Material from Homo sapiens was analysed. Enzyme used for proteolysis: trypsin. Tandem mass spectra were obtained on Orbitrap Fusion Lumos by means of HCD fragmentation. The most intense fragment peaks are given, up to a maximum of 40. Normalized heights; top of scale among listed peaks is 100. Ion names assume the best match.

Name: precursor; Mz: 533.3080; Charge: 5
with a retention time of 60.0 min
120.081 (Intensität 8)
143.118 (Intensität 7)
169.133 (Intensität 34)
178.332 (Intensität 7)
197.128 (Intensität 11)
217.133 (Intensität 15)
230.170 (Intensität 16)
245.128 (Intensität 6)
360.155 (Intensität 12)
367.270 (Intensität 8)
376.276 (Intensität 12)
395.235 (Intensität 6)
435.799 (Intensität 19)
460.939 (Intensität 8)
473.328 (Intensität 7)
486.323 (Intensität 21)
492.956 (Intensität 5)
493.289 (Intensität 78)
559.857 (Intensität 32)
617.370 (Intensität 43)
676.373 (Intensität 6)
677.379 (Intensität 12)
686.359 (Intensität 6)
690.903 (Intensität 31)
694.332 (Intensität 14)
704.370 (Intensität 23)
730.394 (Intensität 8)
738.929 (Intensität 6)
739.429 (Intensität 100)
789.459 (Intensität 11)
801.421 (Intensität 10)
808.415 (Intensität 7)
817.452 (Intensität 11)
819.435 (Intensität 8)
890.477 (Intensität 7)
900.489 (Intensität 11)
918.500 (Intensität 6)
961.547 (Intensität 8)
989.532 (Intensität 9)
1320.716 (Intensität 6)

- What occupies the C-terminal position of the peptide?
  Lysine, symbol K.

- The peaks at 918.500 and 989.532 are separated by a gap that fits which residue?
  The separation is 71.032, consistent with alanine (A) at residue mass 71.037.

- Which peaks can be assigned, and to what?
  376.276 y1+
367.270 y2++
435.799 y3++
486.323 y4++
559.857 y5++
617.370 y6++
690.903 y7++
460.939 y7+++
739.429 y8++
493.289 y8+++
704.370 b6+
817.452 b7+
918.500 b8+
989.532 b9+
686.359 b6-H2O+
900.489 b8-H2O+
143.118 a2+
676.373 a6+
789.459 a7+
961.547 a9+
169.133 int PV-CO
197.128 int PV
217.133 int PF-CO
245.128 int PF
360.155 int PFD
120.081 imm(F)
230.170 cleaved tag

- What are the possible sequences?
  VAFRETITAPVPFDFTHK(tmt)K(tmt)
ID confidence: secure

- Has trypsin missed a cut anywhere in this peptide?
  Cleavage did not occur after R4 and K18; the total is 2.

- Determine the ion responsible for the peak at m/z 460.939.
  m/z 460.939, ion y7+++, the last 7 residues (FDFTHKK), charge 3+.

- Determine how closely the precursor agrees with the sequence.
  Error in ppm: -0.5 (calculated m/z 533.3082).